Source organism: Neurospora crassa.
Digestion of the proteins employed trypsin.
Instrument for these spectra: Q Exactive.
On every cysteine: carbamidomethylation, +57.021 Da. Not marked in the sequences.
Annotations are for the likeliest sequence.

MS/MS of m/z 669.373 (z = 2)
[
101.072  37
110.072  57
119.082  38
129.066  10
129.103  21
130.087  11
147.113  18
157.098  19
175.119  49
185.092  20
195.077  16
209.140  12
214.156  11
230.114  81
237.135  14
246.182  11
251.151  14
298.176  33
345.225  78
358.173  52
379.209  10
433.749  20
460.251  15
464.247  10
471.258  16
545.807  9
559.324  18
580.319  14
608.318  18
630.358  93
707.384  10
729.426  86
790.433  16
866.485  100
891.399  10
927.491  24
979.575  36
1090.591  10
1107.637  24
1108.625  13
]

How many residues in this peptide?
13 amino acid residues.

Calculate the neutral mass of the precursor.
First m/z − 1.00728, then × 2: 1336.731 Da.

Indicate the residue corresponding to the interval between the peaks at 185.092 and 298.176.
Here the gap is 113.084, a match for leucine or isoleucine (L/I) with its residue mass of 113.084.

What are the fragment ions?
{"110.072": "immonium H", "129.103": "y1-H2O", "130.087": "y1-NH3", "147.113": "y1", "157.098": "a2", "185.092": "b2", "246.182": "y2", "298.176": "b3", "464.247": "y9++", "790.433": "y8", "927.491": "y9"}

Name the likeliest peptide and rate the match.
SPLIHASAESVVK - 0.90
Probable second peptide in the scan: TQQLHVAVDAVR (2+), giving y1 175.119, b2 230.114, y3 345.225, b3 358.173, y4 460.251, b4 471.258, y5 559.324, b5 608.318, y6 630.358, b6 707.384, y7 729.426, y8 866.485, y9 979.575